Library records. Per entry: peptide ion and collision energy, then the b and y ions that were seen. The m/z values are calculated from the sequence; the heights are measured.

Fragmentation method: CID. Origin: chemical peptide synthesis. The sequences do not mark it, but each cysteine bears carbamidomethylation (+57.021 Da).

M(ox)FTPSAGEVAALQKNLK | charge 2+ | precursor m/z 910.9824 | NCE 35
1. m/z:260.197 relInt:1 label:y2
2. m/z:295.111 relInt:20 label:b2
3. m/z:374.240 relInt:6 label:y3
4. m/z:396.159 relInt:20 label:b3
5. m/z:443.279 relInt:3 label:y8++
6. m/z:502.335 relInt:11 label:y4
7. m/z:557.335 relInt:3 label:y10++
8. m/z:580.244 relInt:6 label:b5
9. m/z:621.364 relInt:4 label:y12++
10. m/z:630.393 relInt:18 label:y5
11. m/z:651.281 relInt:10 label:b6
12. m/z:708.302 relInt:4 label:b7
13. m/z:713.407 relInt:100 label:y14++
14. m/z:724.366 relInt:7 label:b14++
15. m/z:743.477 relInt:16 label:y6
16. m/z:763.930 relInt:36 label:y15++
17. m/z:781.388 relInt:10 label:b15++
18. m/z:814.515 relInt:20 label:y7
19. m/z:837.345 relInt:29 label:b8
20. m/z:837.465 relInt:29 label:y16++
21. m/z:885.552 relInt:29 label:y8
22. m/z:936.413 relInt:5 label:b9
23. m/z:984.620 relInt:21 label:y9
24. m/z:1007.450 relInt:6 label:b10
25. m/z:1078.487 relInt:11 label:b11
26. m/z:1113.663 relInt:4 label:y10
27. m/z:1170.684 relInt:41 label:y11
28. m/z:1191.571 relInt:5 label:b12
29. m/z:1241.721 relInt:12 label:y12
30. m/z:1319.630 relInt:8 label:b13
31. m/z:1328.753 relInt:7 label:y13
32. m/z:1425.806 relInt:94 label:y14
33. m/z:1447.725 relInt:5 label:b14
34. m/z:1526.854 relInt:6 label:y15
35. m/z:1561.768 relInt:1 label:b15
36. m/z:1673.922 relInt:1 label:y16
37. m/z:1674.852 relInt:3 label:b16

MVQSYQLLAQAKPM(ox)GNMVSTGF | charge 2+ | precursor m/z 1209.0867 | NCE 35
1. m/z:359.175 relInt:1 label:b3
2. m/z:411.187 relInt:2 label:y4
3. m/z:446.207 relInt:1 label:b4
4. m/z:510.256 relInt:2 label:y5
5. m/z:609.270 relInt:2 label:b5
6. m/z:628.294 relInt:1 label:y12++
7. m/z:641.296 relInt:2 label:y6
8. m/z:737.329 relInt:4 label:b6
9. m/z:755.339 relInt:1 label:y7
10. m/z:784.384 relInt:1 label:y15++
11. m/z:803.410 relInt:1 label:b14++
12. m/z:812.361 relInt:2 label:y8
13. m/z:831.921 relInt:1 label:b15++
14. m/z:840.926 relInt:3 label:y16++
15. m/z:850.413 relInt:11 label:b7
16. m/z:888.942 relInt:6 label:b16++
17. m/z:904.955 relInt:2 label:y17++
18. m/z:954.462 relInt:14 label:b17++
19. m/z:959.396 relInt:2 label:y9
20. m/z:963.497 relInt:25 label:b8
21. m/z:986.487 relInt:5 label:y18++
22. m/z:1003.997 relInt:56 label:b18++
23. m/z:1030.003 relInt:1 label:y19++
24. m/z:1034.534 relInt:33 label:b9
25. m/z:1047.513 relInt:16 label:b19++
26. m/z:1056.449 relInt:100 label:y10
27. m/z:1094.032 relInt:4 label:y20++
28. m/z:1098.036 relInt:12 label:b20++
29. m/z:1126.547 relInt:13 label:b21++
30. m/z:1143.567 relInt:3 label:y21++
31. m/z:1162.593 relInt:28 label:b10
32. m/z:1184.544 relInt:52 label:y11
33. m/z:1233.630 relInt:74 label:b11
34. m/z:1255.581 relInt:31 label:y12
35. m/z:1361.725 relInt:26 label:b12
36. m/z:1383.640 relInt:27 label:y13
37. m/z:1454.677 relInt:42 label:y14
38. m/z:1458.777 relInt:1 label:b13
39. m/z:1567.761 relInt:15 label:y15
40. m/z:1605.813 relInt:3 label:b14
41. m/z:1662.834 relInt:2 label:b15
42. m/z:1680.845 relInt:8 label:y16
43. m/z:1776.877 relInt:3 label:b16
44. m/z:1808.903 relInt:5 label:y17
45. m/z:1907.918 relInt:6 label:b17
46. m/z:1971.967 relInt:2 label:y18

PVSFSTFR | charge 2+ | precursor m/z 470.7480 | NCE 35
1. m/z:175.119 relInt:1 label:y1
2. m/z:197.128 relInt:20 label:b2
3. m/z:284.160 relInt:6 label:b3
4. m/z:322.187 relInt:1 label:y2
5. m/z:329.171 relInt:1 label:y5++
6. m/z:372.687 relInt:1 label:y6++
7. m/z:422.222 relInt:1 label:y7++
8. m/z:423.235 relInt:3 label:y3
9. m/z:431.229 relInt:2 label:b4
10. m/z:510.267 relInt:9 label:y4
11. m/z:518.261 relInt:1 label:b5
12. m/z:619.309 relInt:1 label:b6
13. m/z:657.336 relInt:10 label:y5
14. m/z:744.367 relInt:100 label:y6
15. m/z:766.377 relInt:1 label:b7
16. m/z:843.436 relInt:7 label:y7

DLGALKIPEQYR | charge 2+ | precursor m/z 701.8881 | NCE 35
1. m/z:229.118 relInt:4 label:b2
2. m/z:286.140 relInt:13 label:b3
3. m/z:299.682 relInt:1 label:b6++
4. m/z:338.182 relInt:1 label:y2
5. m/z:356.224 relInt:1 label:b7++
6. m/z:357.177 relInt:21 label:b4
7. m/z:403.214 relInt:1 label:y6++
8. m/z:466.241 relInt:9 label:y3
9. m/z:467.261 relInt:5 label:y7++
10. m/z:469.271 relInt:1 label:b9++
11. m/z:470.261 relInt:20 label:b5
12. m/z:523.803 relInt:5 label:y8++
13. m/z:533.301 relInt:1 label:b10++
14. m/z:559.322 relInt:3 label:y9++
15. m/z:587.833 relInt:17 label:y10++
16. m/z:595.283 relInt:2 label:y4
17. m/z:598.356 relInt:4 label:b6
18. m/z:614.832 relInt:1 label:b11++
19. m/z:644.375 relInt:47 label:y11++
20. m/z:692.336 relInt:100 label:y5
21. m/z:711.440 relInt:23 label:b7
22. m/z:805.420 relInt:65 label:y6
23. m/z:808.493 relInt:1 label:b8
24. m/z:933.515 relInt:44 label:y7
25. m/z:937.535 relInt:4 label:b9
26. m/z:1046.599 relInt:14 label:y8
27. m/z:1065.594 relInt:1 label:b10
28. m/z:1117.636 relInt:1 label:y9
29. m/z:1174.658 relInt:3 label:y10
30. m/z:1228.657 relInt:1 label:b11

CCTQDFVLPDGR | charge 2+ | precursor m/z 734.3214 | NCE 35
1. m/z:232.140 relInt:17 label:y2
2. m/z:321.069 relInt:4 label:b2
3. m/z:347.167 relInt:2 label:y3
4. m/z:402.224 relInt:1 label:y7++
5. m/z:422.116 relInt:3 label:b3
6. m/z:444.220 relInt:100 label:y4
7. m/z:459.738 relInt:1 label:y8++
8. m/z:523.767 relInt:1 label:y9++
9. m/z:550.175 relInt:5 label:b4
10. m/z:557.304 relInt:64 label:y5
11. m/z:574.291 relInt:1 label:y10++
12. m/z:654.306 relInt:1 label:y11++
13. m/z:656.373 relInt:13 label:y6
14. m/z:665.202 relInt:8 label:b5
15. m/z:803.441 relInt:16 label:y7
16. m/z:812.270 relInt:6 label:b6
17. m/z:911.339 relInt:32 label:b7
18. m/z:918.468 relInt:12 label:y8
19. m/z:1024.423 relInt:68 label:b8
20. m/z:1046.526 relInt:5 label:y9
21. m/z:1121.475 relInt:1 label:b9
22. m/z:1147.574 relInt:11 label:y10
23. m/z:1236.502 relInt:4 label:b10
24. m/z:1293.524 relInt:1 label:b11
25. m/z:1307.605 relInt:1 label:y11

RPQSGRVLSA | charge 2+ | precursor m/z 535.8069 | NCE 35
1. m/z:177.087 relInt:10 label:y2
2. m/z:254.161 relInt:10 label:b2
3. m/z:273.174 relInt:1 label:y5++
4. m/z:290.171 relInt:2 label:y3
5. m/z:341.691 relInt:38 label:b6++
6. m/z:345.201 relInt:1 label:y7++
7. m/z:389.239 relInt:1 label:y4
8. m/z:391.225 relInt:11 label:b7++
9. m/z:409.230 relInt:1 label:y8++
10. m/z:447.767 relInt:20 label:b8++
11. m/z:457.756 relInt:22 label:y9++
12. m/z:469.252 relInt:16 label:b4
13. m/z:491.283 relInt:100 label:b9++
14. m/z:526.273 relInt:1 label:b5
15. m/z:545.341 relInt:1 label:y5
16. m/z:602.362 relInt:6 label:y6
17. m/z:682.374 relInt:1 label:b6
18. m/z:689.394 relInt:15 label:y7
19. m/z:781.443 relInt:1 label:b7
20. m/z:817.453 relInt:11 label:y8
21. m/z:894.527 relInt:1 label:b8
22. m/z:914.505 relInt:66 label:y9
23. m/z:981.559 relInt:1 label:b9

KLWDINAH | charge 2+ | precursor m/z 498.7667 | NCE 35
1. m/z:156.077 relInt:24 label:y1
2. m/z:227.114 relInt:11 label:y2
3. m/z:242.186 relInt:13 label:b2
4. m/z:272.150 relInt:1 label:b4++
5. m/z:285.138 relInt:1 label:y5++
6. m/z:328.692 relInt:1 label:b5++
7. m/z:341.157 relInt:12 label:y3
8. m/z:378.177 relInt:2 label:y6++
9. m/z:421.232 relInt:1 label:b7++
10. m/z:428.266 relInt:18 label:b3
11. m/z:434.719 relInt:3 label:y7++
12. m/z:454.241 relInt:47 label:y4
13. m/z:543.293 relInt:35 label:b4
14. m/z:569.268 relInt:25 label:y5
15. m/z:656.377 relInt:10 label:b5
16. m/z:755.347 relInt:100 label:y6
17. m/z:770.420 relInt:6 label:b6
18. m/z:841.457 relInt:50 label:b7
19. m/z:868.431 relInt:74 label:y7

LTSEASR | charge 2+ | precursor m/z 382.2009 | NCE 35
1. m/z:175.119 relInt:3 label:y1
2. m/z:215.139 relInt:41 label:b2
3. m/z:262.151 relInt:14 label:y2
4. m/z:275.135 relInt:3 label:y5++
5. m/z:302.171 relInt:15 label:b3
6. m/z:325.659 relInt:4 label:y6++
7. m/z:333.188 relInt:9 label:y3
8. m/z:431.214 relInt:4 label:b4
9. m/z:462.231 relInt:6 label:y4
10. m/z:502.251 relInt:2 label:b5
11. m/z:549.263 relInt:100 label:y5
12. m/z:589.283 relInt:1 label:b6
13. m/z:650.310 relInt:7 label:y6

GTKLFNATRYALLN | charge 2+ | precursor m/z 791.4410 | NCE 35
1. m/z:246.145 relInt:1 label:y2
2. m/z:287.171 relInt:1 label:b3
3. m/z:359.229 relInt:1 label:y3
4. m/z:400.255 relInt:6 label:b4
5. m/z:417.229 relInt:1 label:b8++
6. m/z:430.266 relInt:1 label:y4
7. m/z:461.261 relInt:1 label:y8++
8. m/z:495.280 relInt:1 label:b9++
9. m/z:518.283 relInt:1 label:y9++
10. m/z:547.324 relInt:7 label:b5
11. m/z:576.812 relInt:5 label:b10++
12. m/z:593.329 relInt:1 label:y5
13. m/z:612.330 relInt:18 label:b11++
14. m/z:648.359 relInt:1 label:y11++
15. m/z:661.367 relInt:5 label:b6
16. m/z:668.872 relInt:97 label:b12++
17. m/z:712.406 relInt:8 label:y12++
18. m/z:725.414 relInt:100 label:b13++
19. m/z:732.404 relInt:6 label:b7
20. m/z:749.430 relInt:3 label:y6
21. m/z:762.930 relInt:1 label:y13++
22. m/z:833.452 relInt:6 label:b8
23. m/z:850.478 relInt:6 label:y7
24. m/z:921.515 relInt:6 label:y8
25. m/z:989.553 relInt:11 label:b9
26. m/z:1035.558 relInt:10 label:y9
27. m/z:1152.616 relInt:6 label:b10
28. m/z:1182.627 relInt:13 label:y10
29. m/z:1223.653 relInt:14 label:b11
30. m/z:1295.711 relInt:6 label:y11
31. m/z:1336.737 relInt:6 label:b12
32. m/z:1449.821 relInt:1 label:b13

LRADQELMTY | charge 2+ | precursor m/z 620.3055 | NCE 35
1. m/z:182.081 relInt:5 label:y1
2. m/z:270.192 relInt:2 label:b2
3. m/z:283.129 relInt:55 label:y2
4. m/z:341.230 relInt:1 label:b3
5. m/z:357.182 relInt:1 label:b6++
6. m/z:414.169 relInt:20 label:y3
7. m/z:456.257 relInt:5 label:b4
8. m/z:479.245 relInt:13 label:b8++
9. m/z:527.253 relInt:4 label:y4
10. m/z:529.769 relInt:100 label:b9++
11. m/z:563.763 relInt:1 label:y9++
12. m/z:584.315 relInt:5 label:b5
13. m/z:656.296 relInt:2 label:y5
14. m/z:713.358 relInt:10 label:b6
15. m/z:784.355 relInt:2 label:y6
16. m/z:826.442 relInt:41 label:b7
17. m/z:899.382 relInt:1 label:y7
18. m/z:957.482 relInt:93 label:b8
19. m/z:970.419 relInt:2 label:y8
20. m/z:1058.530 relInt:21 label:b9
21. m/z:1126.520 relInt:1 label:y9

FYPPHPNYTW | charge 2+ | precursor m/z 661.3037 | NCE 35
1. m/z:205.097 relInt:7 label:y1
2. m/z:306.145 relInt:5 label:y2
3. m/z:311.139 relInt:22 label:b2
4. m/z:370.182 relInt:1 label:b6++
5. m/z:408.192 relInt:2 label:b3
6. m/z:409.185 relInt:1 label:y6++
7. m/z:427.203 relInt:2 label:b7++
8. m/z:469.208 relInt:2 label:y3
9. m/z:505.245 relInt:6 label:b4
10. m/z:506.238 relInt:79 label:y8++
11. m/z:508.735 relInt:2 label:b8++
12. m/z:559.259 relInt:9 label:b9++
13. m/z:583.251 relInt:3 label:y4
14. m/z:587.769 relInt:5 label:y9++
15. m/z:642.303 relInt:10 label:b5
16. m/z:680.304 relInt:7 label:y5
17. m/z:739.356 relInt:1 label:b6
18. m/z:817.363 relInt:1 label:y6
19. m/z:853.399 relInt:2 label:b7
20. m/z:914.416 relInt:6 label:y7
21. m/z:1011.468 relInt:100 label:y8
22. m/z:1016.462 relInt:4 label:b8
23. m/z:1117.510 relInt:9 label:b9
24. m/z:1174.532 relInt:1 label:y9

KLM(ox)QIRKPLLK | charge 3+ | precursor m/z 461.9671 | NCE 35
1. m/z:130.602 relInt:1 label:y2++
2. m/z:147.113 relInt:7 label:y1
3. m/z:187.144 relInt:1 label:y3++
4. m/z:195.114 relInt:1 label:b3++
5. m/z:235.670 relInt:1 label:y4++
6. m/z:242.186 relInt:5 label:b2
7. m/z:259.144 relInt:1 label:b4++
8. m/z:260.197 relInt:4 label:y2
9. m/z:373.281 relInt:1 label:y3
10. m/z:389.222 relInt:2 label:b3
11. m/z:393.736 relInt:3 label:b6++
12. m/z:457.784 relInt:1 label:b7++
13. m/z:470.334 relInt:3 label:y4
14. m/z:498.340 relInt:5 label:y8++
15. m/z:506.310 relInt:2 label:b8++
16. m/z:517.280 relInt:2 label:b4
17. m/z:562.852 relInt:20 label:b9++
18. m/z:571.858 relInt:21 label:y9++
19. m/z:598.429 relInt:5 label:y5
20. m/z:619.394 relInt:100 label:b10++
21. m/z:630.364 relInt:2 label:b5
22. m/z:754.530 relInt:1 label:y6
23. m/z:786.465 relInt:2 label:b6
24. m/z:867.614 relInt:1 label:y7
25. m/z:914.560 relInt:1 label:b7
26. m/z:995.672 relInt:1 label:y8
27. m/z:1011.613 relInt:1 label:b8
28. m/z:1124.697 relInt:1 label:b9

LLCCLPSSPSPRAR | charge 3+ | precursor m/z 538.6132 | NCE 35
1. m/z:175.119 relInt:1 label:y1
2. m/z:227.175 relInt:8 label:b2
3. m/z:246.156 relInt:1 label:y2
4. m/z:250.159 relInt:1 label:y4++
5. m/z:342.201 relInt:1 label:y6++
6. m/z:385.717 relInt:1 label:y7++
7. m/z:387.206 relInt:9 label:b3
8. m/z:402.257 relInt:1 label:y3
9. m/z:429.233 relInt:2 label:y8++
10. m/z:477.759 relInt:46 label:y9++
11. m/z:499.310 relInt:1 label:y4
12. m/z:534.301 relInt:2 label:y10++
13. m/z:547.237 relInt:2 label:b4
14. m/z:586.342 relInt:1 label:y5
15. m/z:614.317 relInt:39 label:y11++
16. m/z:660.321 relInt:7 label:b5
17. m/z:683.395 relInt:1 label:y6
18. m/z:694.332 relInt:100 label:y12++
19. m/z:720.360 relInt:1 label:b13++
20. m/z:750.874 relInt:4 label:y13++
21. m/z:757.374 relInt:1 label:b6
22. m/z:770.427 relInt:1 label:y7
23. m/z:844.406 relInt:1 label:b7
24. m/z:857.459 relInt:1 label:y8
25. m/z:931.438 relInt:1 label:b8
26. m/z:954.512 relInt:1 label:y9
27. m/z:1028.490 relInt:1 label:b9

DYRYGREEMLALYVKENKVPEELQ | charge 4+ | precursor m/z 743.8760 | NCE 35
1. m/z:218.103 relInt:1 label:b3++
2. m/z:260.160 relInt:3 label:y2
3. m/z:271.133 relInt:1 label:b6+++
4. m/z:279.098 relInt:1 label:b2
5. m/z:299.635 relInt:1 label:b4++
6. m/z:314.147 relInt:1 label:b7+++
7. m/z:328.145 relInt:1 label:b5++
8. m/z:357.161 relInt:1 label:b8+++
9. m/z:389.203 relInt:1 label:y3
10. m/z:405.219 relInt:1 label:y10+++
11. m/z:406.196 relInt:1 label:b6++
12. m/z:421.735 relInt:1 label:y7++
13. m/z:435.199 relInt:1 label:b3
14. m/z:438.242 relInt:1 label:y11+++
15. m/z:438.536 relInt:1 label:b10+++
16. m/z:462.215 relInt:1 label:b11+++
17. m/z:470.717 relInt:3 label:b7++
18. m/z:478.756 relInt:1 label:y8++
19. m/z:492.596 relInt:1 label:y12+++
20. m/z:518.246 relInt:1 label:y4
21. m/z:530.291 relInt:1 label:y13+++
22. m/z:535.239 relInt:4 label:b8++
23. m/z:543.277 relInt:1 label:y9++
24. m/z:554.264 relInt:1 label:b13+++
25. m/z:587.287 relInt:2 label:b14+++
26. m/z:591.665 relInt:1 label:y15+++
27. m/z:598.262 relInt:3 label:b4
28. m/z:600.759 relInt:2 label:b9++
29. m/z:607.325 relInt:3 label:y10++
30. m/z:615.298 relInt:28 label:y5
31. m/z:629.986 relInt:2 label:b15+++
32. m/z:635.345 relInt:3 label:y16+++
33. m/z:656.859 relInt:3 label:y11++
34. m/z:657.301 relInt:3 label:b10++
35. m/z:678.359 relInt:2 label:y17+++
36. m/z:692.819 relInt:7 label:b11++
37. m/z:711.014 relInt:12 label:b17+++
38. m/z:714.367 relInt:4 label:y6
39. m/z:721.373 relInt:1 label:y18+++
40. m/z:749.361 relInt:15 label:b12++
41. m/z:753.712 relInt:8 label:b18+++
42. m/z:773.407 relInt:6 label:y19+++
43. m/z:792.414 relInt:1 label:y20+++
44. m/z:794.933 relInt:1 label:y13++
45. m/z:811.385 relInt:1 label:b6
46. m/z:819.086 relInt:3 label:b20+++
47. m/z:830.893 relInt:38 label:b13++
48. m/z:842.462 relInt:2 label:y7
49. m/z:846.768 relInt:2 label:y21+++
50. m/z:862.100 relInt:10 label:b21+++
51. m/z:880.427 relInt:40 label:b14++
52. m/z:886.993 relInt:2 label:y15++
53. m/z:898.802 relInt:4 label:y22+++
54. m/z:905.115 relInt:100 label:b22+++
55. m/z:940.427 relInt:1 label:b7
56. m/z:942.809 relInt:1 label:b23+++
57. m/z:952.514 relInt:2 label:y16++
58. m/z:956.505 relInt:5 label:y8
59. m/z:1008.996 relInt:2 label:b16++
60. m/z:1017.035 relInt:1 label:y17++
61. m/z:1066.017 relInt:1 label:b17++
62. m/z:1069.470 relInt:1 label:b8
63. m/z:1081.556 relInt:1 label:y18++
64. m/z:1085.547 relInt:6 label:y9
65. m/z:1130.065 relInt:1 label:b18++
66. m/z:1159.607 relInt:1 label:y19++
67. m/z:1179.599 relInt:5 label:b19++
68. m/z:1200.510 relInt:1 label:b9
69. m/z:1213.642 relInt:3 label:y10
70. m/z:1269.649 relInt:1 label:y21++
71. m/z:1292.647 relInt:1 label:b21++
72. m/z:1312.711 relInt:1 label:y11
73. m/z:1313.594 relInt:1 label:b10
74. m/z:1347.700 relInt:1 label:y22++
75. m/z:1357.168 relInt:1 label:b22++
76. m/z:1384.631 relInt:1 label:b11
77. m/z:1475.774 relInt:1 label:y12
78. m/z:1497.715 relInt:1 label:b12
79. m/z:1660.779 relInt:1 label:b13
80. m/z:1759.847 relInt:1 label:b14
81. m/z:1887.942 relInt:1 label:b15